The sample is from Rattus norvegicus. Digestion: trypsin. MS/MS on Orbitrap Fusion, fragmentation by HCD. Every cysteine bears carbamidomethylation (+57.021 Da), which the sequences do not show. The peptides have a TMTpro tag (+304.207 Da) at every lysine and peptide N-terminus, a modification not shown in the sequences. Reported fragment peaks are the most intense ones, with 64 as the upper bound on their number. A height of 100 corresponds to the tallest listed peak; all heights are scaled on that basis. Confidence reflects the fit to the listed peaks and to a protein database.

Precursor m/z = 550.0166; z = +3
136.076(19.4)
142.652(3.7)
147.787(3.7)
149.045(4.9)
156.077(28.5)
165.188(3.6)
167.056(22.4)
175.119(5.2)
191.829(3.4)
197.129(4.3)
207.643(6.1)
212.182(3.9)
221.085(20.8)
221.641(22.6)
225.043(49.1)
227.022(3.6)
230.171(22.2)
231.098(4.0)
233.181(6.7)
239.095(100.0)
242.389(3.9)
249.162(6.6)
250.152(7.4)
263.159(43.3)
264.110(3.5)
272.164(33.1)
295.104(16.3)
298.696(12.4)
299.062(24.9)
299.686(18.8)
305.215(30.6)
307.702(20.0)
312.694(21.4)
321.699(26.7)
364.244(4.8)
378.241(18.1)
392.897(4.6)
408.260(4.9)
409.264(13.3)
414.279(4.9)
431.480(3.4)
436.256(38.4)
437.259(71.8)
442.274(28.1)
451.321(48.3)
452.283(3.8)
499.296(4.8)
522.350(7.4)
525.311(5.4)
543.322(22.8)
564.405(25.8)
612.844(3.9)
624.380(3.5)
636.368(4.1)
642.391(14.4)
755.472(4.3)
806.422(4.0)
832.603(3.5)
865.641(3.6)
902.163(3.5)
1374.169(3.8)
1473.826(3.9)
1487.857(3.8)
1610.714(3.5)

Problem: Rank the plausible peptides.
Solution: HTVLVTELK [very strong, 99%]

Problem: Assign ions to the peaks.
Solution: 451.321 y1, 564.405 y2, 442.274 b1, 221.641 b1++, 543.322 b2, 272.164 b2++, 642.391 b3, 321.699 b3++, 755.472 b4, 378.241 b4++, 525.311 b2-H2O, 263.159 b2-H2O++, 624.380 b3-H2O, 312.694 b3-H2O++, 414.279 a1, 305.215 cleaved tag

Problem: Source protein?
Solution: Janus kinase and microtubule interacting protein 2 (Jakmip2, A0A0G2JT21), residues 66 to 74.

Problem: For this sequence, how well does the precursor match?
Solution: Calculated m/z: 550.0145; error: +3.8 ppm.

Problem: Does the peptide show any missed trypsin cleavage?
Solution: There are none.

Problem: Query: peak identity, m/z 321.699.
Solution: The ion b3++ gives the peak at m/z 321.699; it corresponds to the first 3 residues (HTV), charge 2+.